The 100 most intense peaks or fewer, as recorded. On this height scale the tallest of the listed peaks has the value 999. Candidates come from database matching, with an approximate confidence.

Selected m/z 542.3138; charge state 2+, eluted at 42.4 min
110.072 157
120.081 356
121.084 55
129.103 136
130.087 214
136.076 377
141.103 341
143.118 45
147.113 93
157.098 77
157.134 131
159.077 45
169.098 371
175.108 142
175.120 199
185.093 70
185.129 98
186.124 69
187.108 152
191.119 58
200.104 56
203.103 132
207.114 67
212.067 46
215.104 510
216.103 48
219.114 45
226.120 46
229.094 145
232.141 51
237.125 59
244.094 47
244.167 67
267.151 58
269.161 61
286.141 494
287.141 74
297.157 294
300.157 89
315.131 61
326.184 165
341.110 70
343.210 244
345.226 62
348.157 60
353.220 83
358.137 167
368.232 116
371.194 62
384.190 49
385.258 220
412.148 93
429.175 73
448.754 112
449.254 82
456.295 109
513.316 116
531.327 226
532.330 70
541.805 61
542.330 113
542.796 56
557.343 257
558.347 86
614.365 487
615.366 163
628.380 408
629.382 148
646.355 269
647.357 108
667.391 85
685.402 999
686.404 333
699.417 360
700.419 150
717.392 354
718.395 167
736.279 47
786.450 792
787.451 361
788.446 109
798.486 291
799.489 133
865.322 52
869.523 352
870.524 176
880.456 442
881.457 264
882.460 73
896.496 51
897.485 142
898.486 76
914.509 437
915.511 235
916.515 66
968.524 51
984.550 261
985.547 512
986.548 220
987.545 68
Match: VDALATQPLR
ID confidence: high, 99%
Molecular formula: C47H82N14O15
Theoretical neutral mass: 1082.6084 Da
Intensity explained: 30%
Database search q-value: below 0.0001
Protein: Apolipoprotein E (APOE, Q7M2U7)
Protein positions: 225-234
Protein's organism: Zalophus californianus
Peak identities: 685.402 (y6), 215.104 (b2), 286.141 (b3), 614.365 (y5), 869.523 (y8), 686.404 (y6 isotope), 798.486 (y7), 984.550 (y9), 385.258 (y3), 175.120 (y1), 870.524 (y8 isotope), 615.366 (y5 isotope), 187.108 (a2), 799.489 (y7 isotope), 368.232 (y3-NH3), 513.316 (y4), 300.157 (int DAL), 667.391 (y6-H2O), 371.194 (int DALA)

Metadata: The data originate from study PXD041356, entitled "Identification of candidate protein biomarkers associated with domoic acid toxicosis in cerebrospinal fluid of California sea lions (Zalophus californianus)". Sample: Zalophus californianus. Proteomics of cerebrospinal fluid from stranded California sea lions to find candidate biomarkers of domoic acid toxicosis. Animals were grouped as acute toxicosis (n=8), chronic toxicosis (n=19) or no toxicosis (n=13), with 40 post-mortem CSF samples analysed label-free. Enzymatic digestion was performed using trypsin. For these measurements the instrument was Orbitrap Fusion Lumos.